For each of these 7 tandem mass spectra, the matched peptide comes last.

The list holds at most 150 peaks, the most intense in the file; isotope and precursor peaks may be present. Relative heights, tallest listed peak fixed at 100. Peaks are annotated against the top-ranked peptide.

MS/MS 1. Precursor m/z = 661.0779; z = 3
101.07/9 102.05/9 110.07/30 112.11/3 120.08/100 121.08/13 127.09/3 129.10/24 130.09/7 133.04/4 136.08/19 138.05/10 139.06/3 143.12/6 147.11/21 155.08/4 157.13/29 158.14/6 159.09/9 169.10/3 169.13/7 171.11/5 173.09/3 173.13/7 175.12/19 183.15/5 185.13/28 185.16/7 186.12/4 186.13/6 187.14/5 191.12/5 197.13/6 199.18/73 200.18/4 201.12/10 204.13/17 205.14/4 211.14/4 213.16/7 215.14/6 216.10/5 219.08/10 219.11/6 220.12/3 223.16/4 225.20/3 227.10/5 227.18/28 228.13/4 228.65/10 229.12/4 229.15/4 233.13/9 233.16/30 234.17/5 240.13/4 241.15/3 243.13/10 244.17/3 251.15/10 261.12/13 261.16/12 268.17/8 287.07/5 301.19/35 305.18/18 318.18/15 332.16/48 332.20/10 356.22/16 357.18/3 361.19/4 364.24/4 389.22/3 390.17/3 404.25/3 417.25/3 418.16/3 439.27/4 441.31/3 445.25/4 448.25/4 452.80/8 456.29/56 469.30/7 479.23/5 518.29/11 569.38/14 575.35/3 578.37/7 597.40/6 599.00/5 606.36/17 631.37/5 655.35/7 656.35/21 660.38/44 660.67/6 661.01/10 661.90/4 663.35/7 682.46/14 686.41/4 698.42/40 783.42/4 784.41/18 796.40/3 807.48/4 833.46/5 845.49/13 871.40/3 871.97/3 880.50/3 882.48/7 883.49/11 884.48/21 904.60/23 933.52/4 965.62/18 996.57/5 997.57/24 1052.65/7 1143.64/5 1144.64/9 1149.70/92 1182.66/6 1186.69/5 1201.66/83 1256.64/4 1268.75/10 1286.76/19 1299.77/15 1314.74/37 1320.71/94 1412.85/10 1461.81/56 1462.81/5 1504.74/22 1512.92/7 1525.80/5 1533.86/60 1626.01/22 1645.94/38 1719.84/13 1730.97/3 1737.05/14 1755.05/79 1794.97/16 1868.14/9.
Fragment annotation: y1 +R = 175.12; y4 +PAL = 456.29; y4++ = 228.65; y5 +I = 569.38; y6 +L = 682.46; y9 +PSV = 965.62; y10 +S = 1052.65; y11 +P = 1149.70; y11++ = 575.35; y12 +H = 1286.76; y14 +LL = 1512.92; y15 +L = 1626.01; y16 +E = 1755.05; y17 +I = 1868.14; b2 +LI = 227.18; b3 +E = 356.22; b4 +L = 469.30; b12 = 1299.77; b13 +L = 1412.85; y4-NH3 = 439.27; y12-H2O = 1268.75; y16-H2O = 1737.05; a2 = 199.18; a4 = 441.31; internal LLH = 364.24; immonium E = 102.05; immonium H = 110.07; a2 isotope = 200.18; y4++ isotope = 229.15
Peptide: LIELLLHPSPSVLIPALR
Match probability: 99%
Runners-up: n/a
Error: -0.9 ppm | Backbone bonds with an ion: 12 of 17 | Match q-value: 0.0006 | Residues whose order the peaks leave open: P10-V12, P15-L17

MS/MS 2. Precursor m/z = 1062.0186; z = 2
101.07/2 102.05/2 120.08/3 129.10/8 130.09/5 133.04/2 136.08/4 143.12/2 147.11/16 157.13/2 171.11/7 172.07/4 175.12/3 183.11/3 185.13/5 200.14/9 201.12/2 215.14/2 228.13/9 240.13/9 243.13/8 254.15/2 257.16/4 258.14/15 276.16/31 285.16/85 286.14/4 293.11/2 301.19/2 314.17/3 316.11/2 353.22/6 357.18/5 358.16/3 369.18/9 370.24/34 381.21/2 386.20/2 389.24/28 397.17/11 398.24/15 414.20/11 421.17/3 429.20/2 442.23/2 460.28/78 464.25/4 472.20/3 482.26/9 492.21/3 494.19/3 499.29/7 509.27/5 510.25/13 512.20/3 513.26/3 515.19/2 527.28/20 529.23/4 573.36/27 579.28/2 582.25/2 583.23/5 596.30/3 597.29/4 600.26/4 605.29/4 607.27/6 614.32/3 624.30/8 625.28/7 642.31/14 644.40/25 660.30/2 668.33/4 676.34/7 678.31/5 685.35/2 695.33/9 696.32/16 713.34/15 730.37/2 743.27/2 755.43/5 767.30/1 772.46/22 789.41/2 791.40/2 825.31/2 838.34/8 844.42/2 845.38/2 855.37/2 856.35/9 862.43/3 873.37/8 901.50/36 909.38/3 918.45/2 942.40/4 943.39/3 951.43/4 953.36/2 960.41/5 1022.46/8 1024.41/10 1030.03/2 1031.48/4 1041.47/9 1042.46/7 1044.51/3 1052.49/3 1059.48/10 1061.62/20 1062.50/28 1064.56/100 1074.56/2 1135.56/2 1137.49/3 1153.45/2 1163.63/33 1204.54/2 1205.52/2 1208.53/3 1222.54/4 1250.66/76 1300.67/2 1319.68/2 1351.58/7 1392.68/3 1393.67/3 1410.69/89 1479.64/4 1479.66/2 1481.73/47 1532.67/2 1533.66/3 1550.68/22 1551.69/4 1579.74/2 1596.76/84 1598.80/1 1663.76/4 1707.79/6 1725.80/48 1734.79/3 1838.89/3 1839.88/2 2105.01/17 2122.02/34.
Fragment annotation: y1 +K = 147.11; y2 +E = 276.16; y3 +I = 389.24; y4 +A = 460.28; y5 +I = 573.36; y6 +A = 644.40; y7 +Q = 772.46; y8 +E = 901.50; y9 +Y = 1064.56; y10 +V = 1163.63; y11 +S = 1250.66; y12 +C(+57.02) = 1410.69; y13 +A = 1481.73; y14 +D = 1596.76; y15 +E = 1725.80; y16 +L = 1838.89; b2 +LG = 171.11; b3 +N = 285.16; b4 +L = 398.24; b5 +E = 527.28; b6 +D = 642.31; b7 +A = 713.34; b8 +C(+57.02) = 873.37; b9 +S = 960.41; b10 +V = 1059.48; b11 +Y = 1222.54; b12 +E = 1351.58; b13 +Q = 1479.64; b14 +A = 1550.68; b15 +I = 1663.76; b16 +A = 1734.79; y1-H2O = 129.10; y1-NH3 = 130.09; y2-H2O = 258.14; y7-NH3 = 755.43; y12-H2O = 1392.68; y14-NH3 = 1579.74; y15-H2O = 1707.79; b4-NH3 = 381.21; b5-H2O = 509.27; b5-NH3 = 510.25; b6-H2O = 624.30; b6-NH3 = 625.28; b7-H2O = 695.33; b7-NH3 = 696.32; b8-H2O = 855.37; b8-NH3 = 856.35; b9-H2O = 942.40; b9-NH3 = 943.39; b10-H2O = 1041.47; b10-NH3 = 1042.46; b11-NH3 = 1205.52; b14-H2O = 1532.67; b14-NH3 = 1533.66; a2 = 143.12; a3 = 257.16; a4 = 370.24; a5 = 499.29; a6 = 614.32; a7 = 685.35; a8 = 845.38; a10 = 1031.48; internal AI-CO = 157.13; internal GN = 172.07; internal AI = 185.13; internal NL-CO = 200.14; internal LE-CO = 215.14; internal NL = 228.13; internal LE = 243.13; internal YE = 293.11; internal AIE = 314.17; internal EDA = 316.11; internal NLE = 357.18; internal LED = 358.16; internal GNLE = 414.20; internal YEQ = 421.17; internal LEDA = 429.20; internal EQAI = 442.23; internal NLED = 472.20; internal YEQA = 492.21; immonium Q = 101.07; immonium E = 102.05; immonium C(cam) = 133.04; immonium Y = 136.08; y12-H2O isotope = 1393.67; y16 isotope = 1839.88
Peptide: LGNLEDAC(+57.02)SVYEQAIAIEK
Match probability: 99%
Runners-up: n/a
Error: -1.2 ppm | Backbone bonds with an ion: 17 of 18 | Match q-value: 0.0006 | Residues whose order the peaks leave open: L1-G2

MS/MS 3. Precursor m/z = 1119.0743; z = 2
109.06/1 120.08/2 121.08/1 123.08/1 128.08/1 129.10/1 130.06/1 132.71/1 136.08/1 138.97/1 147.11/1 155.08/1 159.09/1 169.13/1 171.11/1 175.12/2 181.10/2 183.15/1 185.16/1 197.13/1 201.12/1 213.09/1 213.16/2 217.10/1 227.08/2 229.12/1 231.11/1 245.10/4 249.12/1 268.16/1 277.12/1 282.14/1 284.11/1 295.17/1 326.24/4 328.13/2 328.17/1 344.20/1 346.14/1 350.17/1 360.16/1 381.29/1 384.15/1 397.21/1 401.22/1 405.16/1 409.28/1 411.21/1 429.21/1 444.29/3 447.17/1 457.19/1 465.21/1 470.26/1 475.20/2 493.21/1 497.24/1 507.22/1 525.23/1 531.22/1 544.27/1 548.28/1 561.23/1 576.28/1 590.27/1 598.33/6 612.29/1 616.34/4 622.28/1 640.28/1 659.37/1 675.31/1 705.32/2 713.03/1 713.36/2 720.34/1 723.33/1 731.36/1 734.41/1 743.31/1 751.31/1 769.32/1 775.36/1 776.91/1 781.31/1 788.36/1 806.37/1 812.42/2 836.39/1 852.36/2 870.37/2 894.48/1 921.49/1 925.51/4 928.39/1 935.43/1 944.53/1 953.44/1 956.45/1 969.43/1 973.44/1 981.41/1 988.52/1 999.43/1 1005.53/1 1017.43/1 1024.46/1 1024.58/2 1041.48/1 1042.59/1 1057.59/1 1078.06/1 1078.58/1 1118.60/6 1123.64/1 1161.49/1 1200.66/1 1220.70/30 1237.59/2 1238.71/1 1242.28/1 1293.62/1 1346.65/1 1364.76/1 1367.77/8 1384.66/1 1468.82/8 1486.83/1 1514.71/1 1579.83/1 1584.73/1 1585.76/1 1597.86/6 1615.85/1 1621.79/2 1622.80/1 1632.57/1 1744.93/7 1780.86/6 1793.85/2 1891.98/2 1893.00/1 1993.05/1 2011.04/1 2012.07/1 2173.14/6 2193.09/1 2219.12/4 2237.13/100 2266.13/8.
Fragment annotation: y1 +K = 147.11; y8 = 928.39; y9 +I = 1041.48; y11 +PV = 1237.59; y12 +F = 1384.66; y14 +AE = 1584.73; y16 +PV = 1780.86; y17++ +M = 956.45; b2 +VL = 213.16; b3 +L = 326.24; y1-H2O = 129.10; a2 = 185.16; parent = 2237.13; immonium F = 120.08; immonium F isotope = 121.08
Peptide: VLLMPVAEFPVIFSEDESSK
Match probability: 90%
Runners-up: n/a
Error: +0.1 ppm | Backbone bonds with an ion: 9 of 19 | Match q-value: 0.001 | Residues whose order the peaks leave open: V1-L2, P5-V6, A7-E8, P10-V11, F13-S19

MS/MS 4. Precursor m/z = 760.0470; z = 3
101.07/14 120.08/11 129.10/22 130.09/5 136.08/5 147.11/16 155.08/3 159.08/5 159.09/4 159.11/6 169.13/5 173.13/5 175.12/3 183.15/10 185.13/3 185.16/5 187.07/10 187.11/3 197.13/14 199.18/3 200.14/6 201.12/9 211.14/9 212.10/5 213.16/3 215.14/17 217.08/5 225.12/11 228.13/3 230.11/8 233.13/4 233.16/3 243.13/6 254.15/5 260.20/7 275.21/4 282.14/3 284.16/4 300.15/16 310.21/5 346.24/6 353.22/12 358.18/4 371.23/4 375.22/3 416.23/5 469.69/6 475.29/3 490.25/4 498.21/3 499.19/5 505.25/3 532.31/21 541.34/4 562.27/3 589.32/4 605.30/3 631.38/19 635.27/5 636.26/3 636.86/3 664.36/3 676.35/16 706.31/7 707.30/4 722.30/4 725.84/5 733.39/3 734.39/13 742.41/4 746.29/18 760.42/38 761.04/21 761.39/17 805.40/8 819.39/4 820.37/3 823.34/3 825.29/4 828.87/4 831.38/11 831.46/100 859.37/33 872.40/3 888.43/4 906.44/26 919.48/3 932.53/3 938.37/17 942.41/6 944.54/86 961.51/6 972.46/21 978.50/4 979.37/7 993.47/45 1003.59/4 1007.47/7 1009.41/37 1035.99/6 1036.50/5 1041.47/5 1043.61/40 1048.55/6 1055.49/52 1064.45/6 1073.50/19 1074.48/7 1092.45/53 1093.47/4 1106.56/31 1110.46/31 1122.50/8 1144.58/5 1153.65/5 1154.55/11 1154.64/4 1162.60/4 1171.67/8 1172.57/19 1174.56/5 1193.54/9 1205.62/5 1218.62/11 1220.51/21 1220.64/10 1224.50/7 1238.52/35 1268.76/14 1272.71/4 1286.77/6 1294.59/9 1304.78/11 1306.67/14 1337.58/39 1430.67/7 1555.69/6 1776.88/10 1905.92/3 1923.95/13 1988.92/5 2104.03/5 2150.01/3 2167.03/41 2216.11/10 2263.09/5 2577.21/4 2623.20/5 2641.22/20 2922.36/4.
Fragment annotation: y1 +K = 147.11; y2 +L = 260.20; y3 +D = 375.22; y4 +D = 490.25; y5 +V = 589.32; y6 +S = 676.35; y7 +E = 805.40; y8 +T = 906.44; y9 +S = 993.47; y10 +I = 1106.56; y11 +V = 1205.62; y12 +T = 1306.67; b2 +AD = 187.07; b6 = 746.29; b7 +I = 859.37; b8 +I = 972.46; b9 +T = 1073.50; b10 +V = 1172.57; y1-H2O = 129.10; y1-NH3 = 130.09; y8-H2O = 888.43; b9-H2O = 1055.49; b10-H2O = 1154.55; a2 = 159.08; a7 = 831.38; a10 = 1144.58; immonium Q = 101.07
Peptide: ADRDQC(+57.02)IITVISTESVDDLK
Match probability: 99%
Runners-up: n/a
Error: +1.5 ppm | Backbone bonds with an ion: 15 of 19 | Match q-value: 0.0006 | Residues whose order the peaks leave open: A1-D2, R3-C6

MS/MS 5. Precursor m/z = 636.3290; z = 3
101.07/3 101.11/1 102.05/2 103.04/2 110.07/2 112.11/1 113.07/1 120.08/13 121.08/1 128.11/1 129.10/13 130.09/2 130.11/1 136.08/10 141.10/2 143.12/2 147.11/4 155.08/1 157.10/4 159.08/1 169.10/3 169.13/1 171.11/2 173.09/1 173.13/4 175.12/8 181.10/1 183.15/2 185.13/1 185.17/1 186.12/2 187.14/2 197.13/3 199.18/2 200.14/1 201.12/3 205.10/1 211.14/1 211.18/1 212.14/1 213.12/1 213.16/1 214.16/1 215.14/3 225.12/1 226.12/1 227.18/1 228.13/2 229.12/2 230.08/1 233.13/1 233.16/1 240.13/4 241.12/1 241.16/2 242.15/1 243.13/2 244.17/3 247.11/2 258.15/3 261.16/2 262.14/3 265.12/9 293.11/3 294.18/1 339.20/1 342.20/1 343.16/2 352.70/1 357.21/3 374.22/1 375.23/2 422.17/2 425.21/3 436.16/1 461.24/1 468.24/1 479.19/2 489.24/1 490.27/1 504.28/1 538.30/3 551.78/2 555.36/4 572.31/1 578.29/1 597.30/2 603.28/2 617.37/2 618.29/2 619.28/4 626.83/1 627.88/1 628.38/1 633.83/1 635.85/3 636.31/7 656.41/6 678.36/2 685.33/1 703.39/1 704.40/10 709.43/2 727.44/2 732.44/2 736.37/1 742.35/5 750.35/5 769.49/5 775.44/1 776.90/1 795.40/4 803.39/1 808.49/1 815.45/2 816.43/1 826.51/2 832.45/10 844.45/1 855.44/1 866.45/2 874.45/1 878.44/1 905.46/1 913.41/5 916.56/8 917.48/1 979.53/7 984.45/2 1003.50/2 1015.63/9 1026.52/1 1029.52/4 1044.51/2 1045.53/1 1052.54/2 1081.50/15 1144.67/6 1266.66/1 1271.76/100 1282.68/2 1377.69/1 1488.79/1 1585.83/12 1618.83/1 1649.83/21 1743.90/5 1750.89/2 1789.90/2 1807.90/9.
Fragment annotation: y1 +R = 175.12; y3 +SY = 425.21; y4 +L = 538.30; y5 +M(+15.99) = 685.33; y6 +G = 742.35; y7 +L = 855.44; y13++ = 776.90; y14 +P = 1649.83; y15 +T = 1750.89; y16 +G = 1807.90; b2 +VG = 157.10; b3 +T = 258.15; b10 = 1052.54; y6-CH4SO = 678.36; y14-CH4SO = 1585.83; y16-CH4SO = 1743.90; y16-H2O = 1789.90; b3-H2O = 240.13; a2 = 129.10; immonium E = 102.05; immonium Y = 136.08; a2 isotope = 130.11
Peptide: VGTPERPLSDLGM(+15.99)LSYR
Match probability: 99%
Runners-up: n/a
Error: +1.7 ppm | Backbone bonds with an ion: 10 of 16 | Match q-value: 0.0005 | Residues whose order the peaks leave open: E5-D10, S15-Y16

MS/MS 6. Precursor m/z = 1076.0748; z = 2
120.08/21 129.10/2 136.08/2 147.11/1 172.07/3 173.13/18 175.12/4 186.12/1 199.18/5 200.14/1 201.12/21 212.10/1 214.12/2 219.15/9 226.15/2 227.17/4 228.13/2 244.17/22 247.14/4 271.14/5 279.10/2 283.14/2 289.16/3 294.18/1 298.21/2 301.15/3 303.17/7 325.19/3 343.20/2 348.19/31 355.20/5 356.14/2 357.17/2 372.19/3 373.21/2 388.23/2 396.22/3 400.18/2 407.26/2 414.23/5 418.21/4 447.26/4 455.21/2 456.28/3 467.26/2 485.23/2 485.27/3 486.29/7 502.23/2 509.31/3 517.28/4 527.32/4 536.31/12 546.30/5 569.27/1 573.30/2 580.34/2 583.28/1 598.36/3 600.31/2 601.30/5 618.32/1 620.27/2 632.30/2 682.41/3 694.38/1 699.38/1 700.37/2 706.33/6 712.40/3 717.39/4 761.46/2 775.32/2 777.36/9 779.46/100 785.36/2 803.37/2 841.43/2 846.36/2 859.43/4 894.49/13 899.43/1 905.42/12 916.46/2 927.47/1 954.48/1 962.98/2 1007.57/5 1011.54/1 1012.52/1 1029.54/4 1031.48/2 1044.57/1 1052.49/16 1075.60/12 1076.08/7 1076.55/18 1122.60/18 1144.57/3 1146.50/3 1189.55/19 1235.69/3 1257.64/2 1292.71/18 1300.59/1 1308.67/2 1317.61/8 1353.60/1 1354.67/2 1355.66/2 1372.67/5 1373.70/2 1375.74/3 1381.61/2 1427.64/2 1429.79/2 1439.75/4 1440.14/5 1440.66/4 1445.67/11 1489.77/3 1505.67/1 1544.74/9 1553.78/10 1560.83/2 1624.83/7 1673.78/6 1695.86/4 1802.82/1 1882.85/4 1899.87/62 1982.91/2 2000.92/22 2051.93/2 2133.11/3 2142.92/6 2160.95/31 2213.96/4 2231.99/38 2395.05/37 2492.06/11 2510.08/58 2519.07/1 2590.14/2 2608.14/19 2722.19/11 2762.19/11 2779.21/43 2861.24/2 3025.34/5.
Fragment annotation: y1 +K = 147.11; y2 +P = 244.17; y3 +E = 373.21; y4 +L = 486.29; y6 +PV = 682.41; y7 +P = 779.46; y8 +D = 894.49; y9 +I = 1007.57; y10 +D = 1122.60; y11 +I = 1235.69; y12 +G = 1292.71; y13 +M(+15.99) = 1439.75; y14 +N = 1553.78; y15 +A = 1624.83; y16 +A = 1695.86; y18++ +GT = 927.47; y19++ +A = 962.98; b2 +II = 227.17; b3 +A = 298.21; b5 +GT = 456.28; b6 +A = 527.32; b7 +A = 598.36; b8 +N = 712.40; b9 +M(+15.99) = 859.43; b10 +G = 916.46; b11 +I = 1029.54; b12 +D = 1144.57; b13 +I = 1257.64; b14 +D = 1372.67; y1-H2O = 129.10; y2-H2O = 226.15; y3-H2O = 355.20; y7-H2O = 761.46; y13-CH4SO = 1375.74; y15-CH4SO = 1560.83; y19-NH3++ = 954.48; b6-H2O = 509.31; b7-H2O = 580.34; b8-H2O = 694.38; b9-H2O = 841.43; b10-NH3 = 899.43; b11-H2O = 1011.54; b11-NH3 = 1012.52; b14-CH4SO = 1308.67; b14-H2O = 1354.67; a2 = 199.18; internal PPV = 294.18; internal AGTA = 301.15; internal IAGT = 343.20; internal PPVL = 407.26; internal PPVLE = 536.31
Peptide: IIAGTAANM(+15.99)GIDIDPPVLEPK
Match probability: 99%
Runners-up: n/a
Error: +2.7 ppm | Backbone bonds with an ion: 17 of 20 | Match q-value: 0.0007 | Residues whose order the peaks leave open: G4-T5, P16-V17

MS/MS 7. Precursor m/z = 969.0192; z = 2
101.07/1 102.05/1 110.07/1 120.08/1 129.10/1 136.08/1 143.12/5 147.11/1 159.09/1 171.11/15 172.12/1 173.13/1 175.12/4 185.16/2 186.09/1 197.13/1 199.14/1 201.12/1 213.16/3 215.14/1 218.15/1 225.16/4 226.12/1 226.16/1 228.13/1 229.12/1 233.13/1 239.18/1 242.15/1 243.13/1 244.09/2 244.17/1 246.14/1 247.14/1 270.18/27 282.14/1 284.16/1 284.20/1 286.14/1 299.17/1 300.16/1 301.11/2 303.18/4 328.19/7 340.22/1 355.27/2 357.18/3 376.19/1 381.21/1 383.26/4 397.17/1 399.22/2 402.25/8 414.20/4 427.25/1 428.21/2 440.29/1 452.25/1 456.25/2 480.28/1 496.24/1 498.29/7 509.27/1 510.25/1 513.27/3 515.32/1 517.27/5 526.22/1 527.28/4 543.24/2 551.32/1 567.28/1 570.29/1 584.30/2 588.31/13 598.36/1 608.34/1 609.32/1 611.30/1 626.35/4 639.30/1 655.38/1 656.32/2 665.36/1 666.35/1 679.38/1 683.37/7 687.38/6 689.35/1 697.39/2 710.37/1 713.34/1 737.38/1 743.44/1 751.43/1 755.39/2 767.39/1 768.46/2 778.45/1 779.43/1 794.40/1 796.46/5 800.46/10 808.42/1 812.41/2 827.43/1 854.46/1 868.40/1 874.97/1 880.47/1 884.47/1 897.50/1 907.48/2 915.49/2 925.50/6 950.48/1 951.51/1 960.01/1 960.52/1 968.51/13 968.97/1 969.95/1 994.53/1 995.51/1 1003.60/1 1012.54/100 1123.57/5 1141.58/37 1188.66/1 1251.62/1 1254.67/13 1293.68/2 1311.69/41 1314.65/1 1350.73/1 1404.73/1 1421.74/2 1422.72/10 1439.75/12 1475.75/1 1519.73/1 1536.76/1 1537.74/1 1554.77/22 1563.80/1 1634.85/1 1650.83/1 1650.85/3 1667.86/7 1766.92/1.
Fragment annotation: y1 +R = 175.12; y2 +Q = 303.18; y3 +V = 402.25; y4 +D = 517.27; y5 +A = 588.31; y6 +V = 687.38; y7 +L = 800.46; y8 +D = 915.49; y9 +P = 1012.54; y10 +E = 1141.58; y11 +L = 1254.67; y12 +G = 1311.69; y13 +Q = 1439.75; y14 +D = 1554.77; y15 +L = 1667.86; y16 +V = 1766.92; b2 +AV = 171.11; b3 +V = 270.18; b4 +L = 383.26; b5 +D = 498.29; b6 +Q = 626.35; b7 +G = 683.37; b8 +L = 796.46; b9 +E = 925.50; b16 = 1634.85; y9-H2O = 994.53; y9-NH3 = 995.51; y10-H2O = 1123.57; y12-H2O = 1293.68; y13-H2O = 1421.74; y13-NH3 = 1422.72; y14-H2O = 1536.76; y14-NH3 = 1537.74; y15-NH3 = 1650.83; y16-H2O++ = 874.97; b5-H2O = 480.28; b6-H2O = 608.34; b6-NH3 = 609.32; b7-H2O = 665.36; b7-NH3 = 666.35; b8-H2O = 778.45; b8-NH3 = 779.43; b9-H2O = 907.48; a2 = 143.12; a4 = 355.27; a6 = 598.36; a7 = 655.38; a8 = 768.46; a9 = 897.50; parent-H2O++ = 960.01; internal VL-CO = 185.16; internal QG = 186.09; internal VV = 199.14; internal LD-CO = 201.12; internal VL = 213.16; internal LE-CO = 215.14; internal VQ = 228.13; internal LD = 229.12; internal LE = 243.13; internal DQ = 244.09; internal GLE-H2O = 282.14; internal LVA = 284.20; internal VAD = 286.14; internal QGL = 299.17; internal GLE = 300.16; internal DQG = 301.11; internal VLD = 328.19; internal LDQ = 357.18; internal DLVA = 399.22; internal LDQG = 414.20; internal VVLD = 427.25; internal QGLE = 428.21; internal VLDQ = 456.25; internal PDLVAD = 611.30; immonium Q = 101.07; immonium E = 102.05; b2 isotope = 172.12
Peptide: AVVLDQGLEPDLVADVQR
Match probability: 99%
Runners-up: n/a
Error: -1.4 ppm | Backbone bonds with an ion: 16 of 17 | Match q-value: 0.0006 | Residues whose order the peaks leave open: A1-V2

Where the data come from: The sample material stems from Nicotiana benthamiana. The proteins underwent trypsin digestion. Peaks come from MaxQuant's processed lists, in which most multiply charged fragments are given as 1+.